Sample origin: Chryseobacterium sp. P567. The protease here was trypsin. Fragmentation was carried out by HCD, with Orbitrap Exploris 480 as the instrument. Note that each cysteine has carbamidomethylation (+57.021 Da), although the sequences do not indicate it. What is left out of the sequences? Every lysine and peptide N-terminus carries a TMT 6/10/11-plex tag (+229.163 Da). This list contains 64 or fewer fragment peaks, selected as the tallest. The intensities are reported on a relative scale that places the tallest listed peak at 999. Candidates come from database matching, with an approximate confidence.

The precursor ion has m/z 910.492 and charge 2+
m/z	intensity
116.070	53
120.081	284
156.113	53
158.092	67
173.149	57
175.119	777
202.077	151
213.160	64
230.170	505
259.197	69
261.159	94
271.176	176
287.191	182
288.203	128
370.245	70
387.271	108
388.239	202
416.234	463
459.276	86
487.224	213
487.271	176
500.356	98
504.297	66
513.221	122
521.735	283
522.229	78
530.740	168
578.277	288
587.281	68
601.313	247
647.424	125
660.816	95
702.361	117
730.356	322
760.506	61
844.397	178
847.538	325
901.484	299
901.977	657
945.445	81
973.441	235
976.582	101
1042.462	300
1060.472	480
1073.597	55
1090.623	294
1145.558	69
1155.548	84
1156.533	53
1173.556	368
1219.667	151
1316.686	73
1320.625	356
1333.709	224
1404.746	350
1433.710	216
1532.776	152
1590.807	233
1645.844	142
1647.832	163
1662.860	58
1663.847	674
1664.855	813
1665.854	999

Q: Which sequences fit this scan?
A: GEANENESIFLVLR 0.99

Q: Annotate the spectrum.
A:
m/z 120.081: immonium F
m/z 158.092: y(1)-NH3
m/z 175.119: y(1)
m/z 213.160: LV internal
m/z 230.170: tag ion
m/z 259.197: a(1)
m/z 261.159: IF internal
m/z 271.176: y(2)-NH3
m/z 287.191: b(1)
m/z 288.203: y(2)
m/z 370.245: y(3)-NH3
m/z 387.271: y(3)
m/z 388.239: a(2)
m/z 416.234: b(2)
m/z 459.276: a(3)
m/z 487.271: b(3)
m/z 500.356: y(4)
m/z 601.313: b(4)
m/z 647.424: y(5)
m/z 702.361: a(5)
m/z 730.356: b(5)
m/z 760.506: y(6)
m/z 844.397: b(6)
m/z 847.538: y(7)
m/z 901.484: p-H2O++
m/z 901.977: p-NH3++
m/z 945.445: a(7)
m/z 973.441: b(7)
m/z 976.582: y(8)
m/z 1042.462: b(8)-H2O
m/z 1060.472: b(8)
m/z 1073.597: y(9)-NH3
m/z 1090.623: y(9)
m/z 1145.558: a(9)
m/z 1155.548: b(9)-H2O
m/z 1156.533: b(9)-NH3
m/z 1173.556: b(9)
m/z 1219.667: y(10)
m/z 1316.686: y(11)-NH3
m/z 1320.625: b(10)
m/z 1333.709: y(11)
m/z 1404.746: y(12)
m/z 1433.710: b(11)
m/z 1532.776: b(12)